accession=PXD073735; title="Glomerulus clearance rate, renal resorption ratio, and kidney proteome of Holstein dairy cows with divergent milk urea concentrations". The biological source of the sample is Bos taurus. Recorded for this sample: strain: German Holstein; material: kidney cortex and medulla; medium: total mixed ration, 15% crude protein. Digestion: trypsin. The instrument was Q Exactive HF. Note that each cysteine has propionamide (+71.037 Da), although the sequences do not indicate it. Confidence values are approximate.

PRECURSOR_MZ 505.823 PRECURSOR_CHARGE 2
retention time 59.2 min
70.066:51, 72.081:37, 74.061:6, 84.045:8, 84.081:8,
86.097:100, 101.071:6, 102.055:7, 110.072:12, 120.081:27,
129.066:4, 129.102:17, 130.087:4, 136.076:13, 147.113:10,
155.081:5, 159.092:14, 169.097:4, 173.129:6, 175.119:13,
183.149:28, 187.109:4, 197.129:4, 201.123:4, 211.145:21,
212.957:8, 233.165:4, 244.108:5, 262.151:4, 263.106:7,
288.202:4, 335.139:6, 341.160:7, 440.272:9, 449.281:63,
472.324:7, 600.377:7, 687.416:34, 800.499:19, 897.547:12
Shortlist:
  IPLSQLLAR	99%
Elemental formula: C46H83N13O12
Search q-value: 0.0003
Precursor neutral mass: 1009.631 Da
What each peak is: y1 175.119; y4 472.324; y5 600.377; y6 687.416; y7 800.499; y8 897.547; y8^2+ 449.281; b2 211.145; y8-18^2+ 440.272; a2 183.149; int. LS-28 173.129; int. LS 201.123; imm P 70.066; imm Q-17 84.045; imm L/I 86.097; imm Q 101.071